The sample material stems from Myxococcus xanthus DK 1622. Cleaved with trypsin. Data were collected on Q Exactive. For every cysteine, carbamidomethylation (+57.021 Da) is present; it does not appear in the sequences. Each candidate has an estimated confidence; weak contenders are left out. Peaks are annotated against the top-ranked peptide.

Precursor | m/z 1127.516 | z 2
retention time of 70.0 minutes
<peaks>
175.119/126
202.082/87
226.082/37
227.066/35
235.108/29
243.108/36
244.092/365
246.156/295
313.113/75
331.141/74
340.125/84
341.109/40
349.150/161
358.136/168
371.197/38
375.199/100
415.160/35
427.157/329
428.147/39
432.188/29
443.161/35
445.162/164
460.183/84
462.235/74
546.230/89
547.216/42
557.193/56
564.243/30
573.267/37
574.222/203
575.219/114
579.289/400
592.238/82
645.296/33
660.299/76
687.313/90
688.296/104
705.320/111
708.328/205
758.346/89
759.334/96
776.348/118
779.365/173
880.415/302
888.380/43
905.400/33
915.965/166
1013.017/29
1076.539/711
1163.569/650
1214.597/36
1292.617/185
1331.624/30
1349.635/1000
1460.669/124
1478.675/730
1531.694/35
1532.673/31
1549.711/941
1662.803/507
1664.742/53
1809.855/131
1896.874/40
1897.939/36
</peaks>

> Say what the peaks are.
175.119 y1, 246.156 y2, 375.199 y3, 579.289 y5, 708.328 y6, 779.365 y7, 880.415 y8, 1076.539 y10, 1163.569 y11, 1292.617 y12, 1349.635 y13, 1478.675 y14, 1549.711 y15, 1662.803 y16, 1809.855 y17, 244.092 b2, 358.136 b3, 445.162 b4, 592.238 b5, 705.320 b6, 776.348 b7, 905.400 b8, 1331.624 y13-H2O, 1460.669 y14-H2O, 1531.694 y15-H2O, 1532.673 y15-NH3, 226.082 b2-H2O, 227.066 b2-NH3, 340.125 b3-H2O, 341.109 b3-NH3, 427.157 b4-H2O, 574.222 b5-H2O, 687.313 b6-H2O, 688.296 b6-NH3, 758.346 b7-H2O, 759.334 b7-NH3, 888.380 b8-NH3, 564.243 a5, 202.082 int NS, 235.108 int SF, 243.108 int QN, 331.141 int NSF-H2O, 349.150 int NSF, 462.235 int NSFL

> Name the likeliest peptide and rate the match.
#1 DQNSFLAEGESPVTAEGFEAR 0.99

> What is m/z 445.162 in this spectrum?
Identity of m/z 445.162: b4 - the first 4 residues (DQNS), charge 1+.